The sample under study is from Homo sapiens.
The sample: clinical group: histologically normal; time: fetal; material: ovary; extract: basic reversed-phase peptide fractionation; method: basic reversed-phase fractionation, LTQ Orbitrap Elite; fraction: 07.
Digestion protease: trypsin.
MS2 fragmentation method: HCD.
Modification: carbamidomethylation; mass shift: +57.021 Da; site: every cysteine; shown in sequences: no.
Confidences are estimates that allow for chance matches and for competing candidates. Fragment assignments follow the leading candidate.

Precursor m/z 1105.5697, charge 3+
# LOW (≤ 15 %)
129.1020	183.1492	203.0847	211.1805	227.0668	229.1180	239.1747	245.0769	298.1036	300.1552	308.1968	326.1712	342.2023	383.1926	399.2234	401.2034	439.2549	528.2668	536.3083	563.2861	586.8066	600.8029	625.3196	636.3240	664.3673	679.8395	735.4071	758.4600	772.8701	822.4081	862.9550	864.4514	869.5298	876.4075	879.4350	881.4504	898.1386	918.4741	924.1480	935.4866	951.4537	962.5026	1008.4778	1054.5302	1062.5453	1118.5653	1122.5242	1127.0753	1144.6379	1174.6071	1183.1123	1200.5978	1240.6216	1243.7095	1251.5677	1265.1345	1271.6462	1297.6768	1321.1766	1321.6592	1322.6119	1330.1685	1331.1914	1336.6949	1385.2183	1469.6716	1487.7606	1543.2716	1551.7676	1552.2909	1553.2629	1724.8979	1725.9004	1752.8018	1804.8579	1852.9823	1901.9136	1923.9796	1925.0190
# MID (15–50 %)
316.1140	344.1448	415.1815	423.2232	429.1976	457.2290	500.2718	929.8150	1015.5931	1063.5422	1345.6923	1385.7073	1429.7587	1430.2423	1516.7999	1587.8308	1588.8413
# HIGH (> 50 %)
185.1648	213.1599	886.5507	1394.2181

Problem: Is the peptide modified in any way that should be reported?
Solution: The answer is no.

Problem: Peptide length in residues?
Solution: It contains 30 residues.

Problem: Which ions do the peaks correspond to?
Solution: y7 = 886.5507, y8 +E = 1015.5931, y9 +E = 1144.6379, y10 +V = 1243.7095, y12 +GE = 1429.7587, y13 +S = 1516.7999, y14 +A = 1587.8308, y15 +H = 1724.8979, y15++ = 862.9550, y17 +AQ = 1923.9796, y17++ = 962.5026, y19++ +AE = 1062.5453, y21++ +LQ = 1183.1123, y22++ +D = 1240.6216, y24++ +PI = 1345.6923, y25++ +P = 1394.2181, y28++ +EDA = 1551.7676, b2 +IV = 213.1599, b3 +E = 342.2023, b4 +D = 457.2290, b5 +A = 528.2668, b6 +P = 625.3196, y1-H2O = 129.1020, y7-NH3 = 869.5298, y16-NH3++ = 918.4741, y24-H2O++ = 1336.6949, y25-H2O++ = 1385.2183, y25-NH3++ = 1385.7073, y28-NH3++ = 1543.2716, b11-NH3 = 1174.6071, a2 = 185.1648, a5 = 500.2718, internal ED-H2O = 227.0668, internal VE = 229.1180, internal ED = 245.0769, internal EDA-H2O = 298.1036, internal PPI = 308.1968, internal EDA = 316.1140, internal PID = 326.1712, internal VED = 344.1448, internal VEDA = 415.1815, internal PPID = 423.2232, internal PIDL = 439.2549, internal PPIDL = 536.3083, internal PPIDLQ = 664.3673, y14 iso1 = 1588.8413, y15 iso1 = 1725.9004

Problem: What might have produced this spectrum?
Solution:
1. IVEDAPPIDLQAEAQHASGEVEEPPRYLLK (almost certain)